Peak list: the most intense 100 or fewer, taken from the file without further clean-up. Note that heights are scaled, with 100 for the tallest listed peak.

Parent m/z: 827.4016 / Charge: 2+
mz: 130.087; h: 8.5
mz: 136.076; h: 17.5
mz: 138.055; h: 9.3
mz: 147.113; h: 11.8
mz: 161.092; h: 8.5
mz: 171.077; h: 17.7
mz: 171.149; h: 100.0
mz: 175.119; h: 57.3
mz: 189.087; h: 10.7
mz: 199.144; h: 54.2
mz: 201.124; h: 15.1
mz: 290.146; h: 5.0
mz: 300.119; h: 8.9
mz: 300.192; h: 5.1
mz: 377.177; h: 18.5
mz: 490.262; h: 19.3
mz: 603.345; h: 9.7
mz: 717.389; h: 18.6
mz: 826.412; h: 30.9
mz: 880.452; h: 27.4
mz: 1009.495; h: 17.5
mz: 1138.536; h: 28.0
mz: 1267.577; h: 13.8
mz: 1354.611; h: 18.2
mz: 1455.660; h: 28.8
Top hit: VVTSEEEYNLLSDR, probability 99%
Modified residues: none
Calculated monoisotopic mass: 1652.7893 Da
Share of listed intensity explained: 88%
Cleavages seen: 12 of 13
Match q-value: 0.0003
Protein's organism: Equus caballus
Neutral mass: 1652.789 Da
Order taken from the database: none
Annotation: 175.119 = y1 | 290.146 = y2 | 377.177 = y3 | 490.262 = y4 | 603.345 = y5 | 717.389 = y6 | 880.452 = y7 | 1009.495 = y8 | 1138.536 = y9 | 1267.577 = y10 | 1354.611 = y11 | 1455.660 = y12 | 199.144 = b2 | 300.192 = b3 | 171.149 = a2 | 161.092 = internal-TS-CO | 171.077 = internal-TS-H2O | 189.087 = internal-TS | 201.124 = internal-VT | 136.076 = imm(Y)

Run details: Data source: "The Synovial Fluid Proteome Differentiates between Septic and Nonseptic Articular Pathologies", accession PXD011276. The sample originates from Equus caballus. Recorded for this sample: material: synovial fluid; health: healthy; collection: post mortem, abattoir; extract: ProteoMiner low-abundance protein enrichment, on-bead tryptic digest. Digestion of the proteins employed trypsin. Spectra from Q Exactive.